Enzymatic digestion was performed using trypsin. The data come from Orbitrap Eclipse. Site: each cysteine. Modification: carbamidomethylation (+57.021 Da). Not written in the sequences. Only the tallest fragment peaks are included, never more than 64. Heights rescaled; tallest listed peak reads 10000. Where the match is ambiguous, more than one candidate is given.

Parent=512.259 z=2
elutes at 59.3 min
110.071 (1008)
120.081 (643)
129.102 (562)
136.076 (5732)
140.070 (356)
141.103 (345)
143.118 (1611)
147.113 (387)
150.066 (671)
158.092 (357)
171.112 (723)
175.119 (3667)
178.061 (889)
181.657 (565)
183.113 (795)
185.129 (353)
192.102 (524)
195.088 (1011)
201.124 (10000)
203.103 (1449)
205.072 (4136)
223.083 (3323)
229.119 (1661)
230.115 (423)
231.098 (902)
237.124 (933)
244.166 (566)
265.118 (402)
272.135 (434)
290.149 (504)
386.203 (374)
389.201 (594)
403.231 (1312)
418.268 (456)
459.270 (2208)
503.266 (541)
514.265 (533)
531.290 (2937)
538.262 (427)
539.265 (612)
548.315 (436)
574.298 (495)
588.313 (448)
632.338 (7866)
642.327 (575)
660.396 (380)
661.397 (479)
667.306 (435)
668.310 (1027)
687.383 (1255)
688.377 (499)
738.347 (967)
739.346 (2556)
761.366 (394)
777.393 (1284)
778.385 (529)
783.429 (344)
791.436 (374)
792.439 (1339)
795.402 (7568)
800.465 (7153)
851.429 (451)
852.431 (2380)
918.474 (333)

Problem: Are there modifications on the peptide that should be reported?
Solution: The answer is no.

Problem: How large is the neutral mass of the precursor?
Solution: It comes to 1022.503 Da, via (m/z − 1.00728) × 2.

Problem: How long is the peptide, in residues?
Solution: The peptide has 8 residues.

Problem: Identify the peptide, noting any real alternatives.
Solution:
1. DLYTQIDR	confident, 99%

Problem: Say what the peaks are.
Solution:
mz,ion
201.124,a2
632.338,y5
795.402,y6
136.076,immonium Y
175.119,y1
531.290,y4
229.119,b2
403.231,y3
777.393,y6-H2O
237.124,int(YT-CO)
389.201,y6-H2O²⁺
514.265,y4-NH3
290.149,y2
272.135,y2-H2O
230.115,int(TQ)
265.118,int(YT)
386.203,y3-NH3
158.092,y1-NH3

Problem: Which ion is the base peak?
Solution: m/z 201.124 is identified as a2, representing the first 2 residues (DL), charge 1+, minus CO.